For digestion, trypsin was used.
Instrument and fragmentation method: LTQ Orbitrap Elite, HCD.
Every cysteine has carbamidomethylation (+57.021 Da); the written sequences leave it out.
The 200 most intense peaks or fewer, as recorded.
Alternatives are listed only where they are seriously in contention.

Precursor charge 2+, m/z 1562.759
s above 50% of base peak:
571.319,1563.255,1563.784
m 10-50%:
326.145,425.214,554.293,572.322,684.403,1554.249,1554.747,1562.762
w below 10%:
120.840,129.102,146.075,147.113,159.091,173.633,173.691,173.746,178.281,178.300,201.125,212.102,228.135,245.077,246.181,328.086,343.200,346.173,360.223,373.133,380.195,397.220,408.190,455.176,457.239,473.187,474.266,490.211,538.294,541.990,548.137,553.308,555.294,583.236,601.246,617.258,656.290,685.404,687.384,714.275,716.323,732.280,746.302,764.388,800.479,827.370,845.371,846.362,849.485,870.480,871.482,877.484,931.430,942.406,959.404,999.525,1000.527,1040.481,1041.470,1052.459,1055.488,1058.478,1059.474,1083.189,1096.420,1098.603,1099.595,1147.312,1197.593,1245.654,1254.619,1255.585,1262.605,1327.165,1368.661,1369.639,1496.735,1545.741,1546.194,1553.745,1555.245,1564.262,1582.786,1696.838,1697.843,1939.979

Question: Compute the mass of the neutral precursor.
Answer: The expression (m/z − 1.00728) × 2 evaluates to 3123.503 Da.

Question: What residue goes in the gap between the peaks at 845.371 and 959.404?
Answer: Measured gap 114.033 versus residue mass 114.043: a match to asparagine (N).

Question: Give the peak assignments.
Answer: 147.113 = y1 | 246.181 = y2 | 360.223 = y3 | 474.266 = y4 | 571.319 = y5 | 684.403 = y6 | 870.480 = y7 | 999.525 = y8 | 1098.603 = y9 | 1245.654 = y10 | 1582.786 = y13 | 1696.838 = y14 | 473.187 = b4 | 601.246 = b5 | 732.280 = b6 | 845.371 = b7 | 959.404 = b8 | 1058.478 = b9 | 129.102 = y1-H2O | 343.200 = y3-NH3 | 457.239 = y4-NH3 | 554.293 = y5-NH3 | 455.176 = b4-H2O | 583.236 = b5-H2O | 714.275 = b6-H2O | 1040.481 = b9-H2O | 931.430 = b16-H2O²⁺ | 201.125 = a2 | 1553.745 = p-H2O²⁺ | 1554.249 = p-NH3²⁺ | 1562.762 = p²⁺ | 212.102 = internal-PN | 228.135 = internal-LN | 245.077 = internal-DE | 326.145 = internal-PNN | 373.133 = internal-DEQ | 397.220 = internal-WIP | 425.214 = internal-PNNV | 159.091 = imm(W) | 555.294 = y5-NH3 M+1 | 572.322 = y5 M+1 | 685.404 = y6 M+1 | 871.482 = y7 M+1 | 1000.527 = y8 M+1 | 1059.474 = b9 M+1 | 1554.747 = p-NH3²⁺ M+1 | 1555.245 = p-NH3²⁺ M+2 | 1563.255 = p²⁺ M+1 | 1697.843 = y14 M+1

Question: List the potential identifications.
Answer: EVDEQMLNVQNKNSSYFVEWIPNNVK, 99%

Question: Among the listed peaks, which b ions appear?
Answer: b4, b5, b6, b7, b8 and b9.